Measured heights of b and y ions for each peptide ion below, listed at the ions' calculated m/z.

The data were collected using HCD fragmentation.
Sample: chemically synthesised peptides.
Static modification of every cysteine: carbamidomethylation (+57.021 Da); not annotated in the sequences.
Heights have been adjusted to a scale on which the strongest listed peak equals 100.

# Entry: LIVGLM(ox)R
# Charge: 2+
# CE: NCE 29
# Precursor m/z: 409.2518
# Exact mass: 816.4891
175.119; 7% y1
227.175; 31% b2
296.168; 7% y5++
322.154; 1% y2
435.238; 3% y3
492.260; 40% y4
591.328; 100% y5
704.412; 9% y6

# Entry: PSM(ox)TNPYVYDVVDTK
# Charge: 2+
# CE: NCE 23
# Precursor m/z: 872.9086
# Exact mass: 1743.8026
147.113; 5% y1
185.092; 5% b2
248.160; 40% y2
332.127; 17% b3
363.187; 24% y3
433.175; 19% b4
462.256; 16% y4
547.218; 68% b5
561.324; 16% y5
599.803; 3% y10++
644.271; 4% b6
656.825; 2% y11++
676.351; 13% y6
780.866; 11% y13++
807.334; 7% b7
824.382; 9% y14++
839.415; 40% y7
906.403; 19% b8
938.483; 14% y8
1069.466; 4% b9
1101.546; 7% y9
1184.493; 7% b10
1198.599; 100% y10
1283.561; 5% b11
1312.642; 17% y11
1382.630; 5% b12
1413.690; 13% y12
1497.657; 11% b13
1560.725; 1% y13
1647.757; 2% y14

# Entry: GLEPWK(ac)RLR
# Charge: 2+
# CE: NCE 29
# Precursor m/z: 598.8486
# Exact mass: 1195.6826
171.113; 18% b2
175.119; 16% y1
288.203; 4% y2
300.155; 5% b3
449.275; 100% y6++
513.796; 7% y7++
897.542; 7% y6
909.494; 4% b7
1022.578; 7% b8

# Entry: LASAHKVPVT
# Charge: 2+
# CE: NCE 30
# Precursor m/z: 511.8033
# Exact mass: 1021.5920
110.071; 5% immonium H
120.066; 26% y1
185.128; 62% b2
219.134; 7% y2
272.160; 18% b3
316.187; 65% y3
340.708; 17% y6++
343.198; 3% b4
354.214; 6% b7++
376.227; 11% y7++
402.740; 89% b8++
415.255; 6% y4
419.743; 66% y8++
452.274; 100% b9++
455.261; 54% y9++
480.257; 15% b5
543.350; 14% y5
608.352; 26% b6
680.409; 26% y6
707.420; 93% b7
751.446; 8% y7
804.473; 4% b8
838.478; 19% y8
903.541; 11% b9
909.515; 6% y9

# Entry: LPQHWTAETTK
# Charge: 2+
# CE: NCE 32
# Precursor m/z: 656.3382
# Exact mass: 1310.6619
147.113; 25% y1
211.144; 10% b2
248.160; 18% y2
339.203; 6% b3
349.208; 19% y3
476.262; 11% b4
478.251; 6% y4
487.241; 27% y8++
549.288; 9% y5
551.270; 6% y9++
599.796; 100% y10++
650.336; 29% y6
662.341; 7% b5
836.415; 53% y7
963.468; 8% b8
973.474; 54% y8
1064.516; 3% b9
1101.532; 19% y9
1198.585; 3% y10

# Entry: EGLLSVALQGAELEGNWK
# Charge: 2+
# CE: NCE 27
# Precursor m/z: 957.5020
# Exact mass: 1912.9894
147.113; 5% y1
187.071; 12% b2
300.155; 46% b3
333.192; 12% y2
413.239; 11% b4
447.235; 5% y3
500.271; 11% b5
504.257; 31% y4
599.340; 8% b6
633.299; 21% y5
670.377; 17% b7
746.383; 18% y6
783.461; 8% b8
875.426; 18% y7
911.520; 8% b9
946.463; 17% y8
968.541; 3% b10
1003.484; 100% y9
1131.543; 48% y10
1168.621; 1% b12
1244.627; 57% y11
1315.664; 93% y12
1410.747; 1% b14
1414.733; 22% y13
1501.765; 35% y14
1614.849; 3% y15

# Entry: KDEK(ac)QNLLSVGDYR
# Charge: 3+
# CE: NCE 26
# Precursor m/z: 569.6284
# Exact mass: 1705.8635
175.119; 2% y1
187.090; 1% b3++
305.153; 4% y5++
336.172; 3% b5++
338.182; 31% y2
348.669; 3% y6++
393.193; 24% b6++
405.211; 2% y7++
449.735; 44% b7++
453.209; 3% y3
506.277; 3% b8++
510.231; 42% y4
543.277; 4% b4
549.793; 5% b9++
609.299; 21% y5
671.336; 6% b5
696.331; 100% y6
785.379; 42% b6
809.415; 40% y7
898.463; 39% b7
922.499; 2% y8
1011.547; 6% b8
1098.579; 4% b9